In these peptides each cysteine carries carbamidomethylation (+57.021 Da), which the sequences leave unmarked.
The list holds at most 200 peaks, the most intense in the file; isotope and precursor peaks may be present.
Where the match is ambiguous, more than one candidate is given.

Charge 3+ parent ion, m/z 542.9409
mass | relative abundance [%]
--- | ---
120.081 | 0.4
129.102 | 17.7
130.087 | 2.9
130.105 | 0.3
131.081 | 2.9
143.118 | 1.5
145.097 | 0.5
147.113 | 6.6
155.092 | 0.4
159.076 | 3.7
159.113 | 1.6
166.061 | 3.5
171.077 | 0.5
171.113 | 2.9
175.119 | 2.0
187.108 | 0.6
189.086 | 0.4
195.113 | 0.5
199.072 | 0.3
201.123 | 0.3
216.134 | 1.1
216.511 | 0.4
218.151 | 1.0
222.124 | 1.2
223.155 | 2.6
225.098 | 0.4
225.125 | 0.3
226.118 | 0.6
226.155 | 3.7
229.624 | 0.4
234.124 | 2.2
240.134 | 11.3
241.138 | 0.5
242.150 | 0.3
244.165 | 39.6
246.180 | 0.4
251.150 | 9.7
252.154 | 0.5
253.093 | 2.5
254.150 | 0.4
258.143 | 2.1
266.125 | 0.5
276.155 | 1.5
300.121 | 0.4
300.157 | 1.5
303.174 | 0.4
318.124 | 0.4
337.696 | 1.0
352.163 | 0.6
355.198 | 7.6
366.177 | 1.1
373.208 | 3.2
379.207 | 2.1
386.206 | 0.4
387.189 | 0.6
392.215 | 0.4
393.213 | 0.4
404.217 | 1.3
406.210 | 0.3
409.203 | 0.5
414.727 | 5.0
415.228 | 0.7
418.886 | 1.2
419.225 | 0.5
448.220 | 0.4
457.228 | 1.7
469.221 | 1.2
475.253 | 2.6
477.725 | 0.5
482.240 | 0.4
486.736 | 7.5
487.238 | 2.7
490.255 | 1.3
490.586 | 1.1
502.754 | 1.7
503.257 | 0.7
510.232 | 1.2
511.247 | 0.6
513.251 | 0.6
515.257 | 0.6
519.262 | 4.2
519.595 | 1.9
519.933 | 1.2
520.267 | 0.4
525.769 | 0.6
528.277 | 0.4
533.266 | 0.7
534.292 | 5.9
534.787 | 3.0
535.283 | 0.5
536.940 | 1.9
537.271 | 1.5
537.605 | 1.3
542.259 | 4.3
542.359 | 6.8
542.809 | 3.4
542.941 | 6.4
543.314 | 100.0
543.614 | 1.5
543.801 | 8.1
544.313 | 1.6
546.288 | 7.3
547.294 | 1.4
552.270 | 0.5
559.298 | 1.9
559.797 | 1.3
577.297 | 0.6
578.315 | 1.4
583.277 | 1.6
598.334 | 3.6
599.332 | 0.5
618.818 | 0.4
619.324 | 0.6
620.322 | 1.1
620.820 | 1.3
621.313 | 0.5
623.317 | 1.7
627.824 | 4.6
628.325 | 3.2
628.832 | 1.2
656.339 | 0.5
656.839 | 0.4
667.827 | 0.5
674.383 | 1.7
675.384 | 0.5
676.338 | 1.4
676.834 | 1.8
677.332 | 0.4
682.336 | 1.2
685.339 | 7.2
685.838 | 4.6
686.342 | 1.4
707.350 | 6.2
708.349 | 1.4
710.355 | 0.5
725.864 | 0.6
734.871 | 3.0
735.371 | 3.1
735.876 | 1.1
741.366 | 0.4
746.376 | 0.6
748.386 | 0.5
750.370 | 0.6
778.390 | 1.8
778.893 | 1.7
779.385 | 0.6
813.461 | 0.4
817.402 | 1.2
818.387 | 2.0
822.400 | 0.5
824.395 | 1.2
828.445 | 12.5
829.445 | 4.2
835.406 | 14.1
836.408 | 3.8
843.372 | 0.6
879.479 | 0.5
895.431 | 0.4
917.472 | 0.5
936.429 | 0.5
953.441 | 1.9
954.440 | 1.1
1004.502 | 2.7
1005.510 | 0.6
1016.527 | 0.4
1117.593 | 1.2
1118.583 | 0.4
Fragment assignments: 129.102 [y1-H2O+]; 130.087 [y1-NH3+]; 130.105 [y1-H2O+ iso1]; 131.081 [a2+]; 147.113 [y1+]; 159.076 [b2+]; 240.134 [b3-H2O+]; 241.138 [b3-H2O+ iso1]; 258.143 [b3+]; 276.155 [y2+]; 337.696 [y6++]; 352.163 [int. VDH]; 366.177 [int. DHL]; 386.206 [y3-H2O+]; 387.189 [y3-NH3+]; 393.213 [y7-H2O++]; 404.217 [y3+]; 457.228 [y12+++]; 475.253 [y4+]; 482.240 [a5+]; 490.255 [y13+++]; 490.586 [y13+++ iso1]; 502.754 [y9++]; 503.257 [y9++ iso1]; 510.232 [b5+]; 519.262 [y14+++]; 519.595 [y14+++ iso1]; 519.933 [y14+++ iso2]; 520.267 [y14+++ iso3]; 528.277 [y5-H2O+]; 536.940 [precursor-H2O+++]; 537.271 [precursor-H2O+++ iso1]; 537.605 [precursor-H2O+++ iso2]; 542.941 [precursor+++]; 546.288 [y5+]; 547.294 [y5+ iso1]; 559.298 [y10++]; 559.797 [y10++ iso1]; 618.818 [y11-H2O++]; 619.324 [y11-H2O++ iso1]; 623.317 [b6+]; 627.824 [y11++]; 628.325 [y11++ iso1]; 628.832 [y11++ iso2]; 667.827 [b13-NH3++]; 674.383 [y6+]; 675.384 [y6+ iso1]; 676.338 [b13++]; 676.834 [y12-NH3++]; 677.332 [y12-NH3++ iso1]; 685.339 [y12++]; 685.838 [y12++ iso1]; 686.342 [y12++ iso2]; 710.355 [b7+]; 725.864 [y13-H2O++]; 734.871 [y13++]; 735.371 [y13++ iso1]; 735.876 [y13++ iso2]; 778.390 [y14++]; 778.893 [y14++ iso1]; 824.395 [b8+]; 917.472 [y8+]; 953.441 [b9+]; 954.440 [b9+ iso1]; 1004.502 [y9+]; 1005.510 [y9+ iso1]; 1117.593 [y10+]
Best candidate: ASVDHLSNEKAAQEK
Chance of being right: 99%
Mods: none; Chemical formula: C67H111N21O26; Monoisotopic mass: 1625.8009 Da; Error: -0.0 ppm; Explained intensity: 32%; Bond coverage: 14 of 14; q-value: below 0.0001; Observed mass: 1625.801 Da

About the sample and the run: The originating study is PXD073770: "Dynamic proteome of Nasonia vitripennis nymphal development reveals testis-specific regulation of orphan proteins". Organism of origin: Nasonia vitripennis. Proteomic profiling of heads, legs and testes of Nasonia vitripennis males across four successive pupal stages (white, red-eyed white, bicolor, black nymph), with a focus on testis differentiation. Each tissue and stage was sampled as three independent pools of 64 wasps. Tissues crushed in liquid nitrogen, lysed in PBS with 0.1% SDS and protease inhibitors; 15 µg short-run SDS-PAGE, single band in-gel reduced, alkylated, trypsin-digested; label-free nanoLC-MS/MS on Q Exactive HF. The protein sample was treated with trypsin for digestion. The spectra were recorded on Q Exactive HF.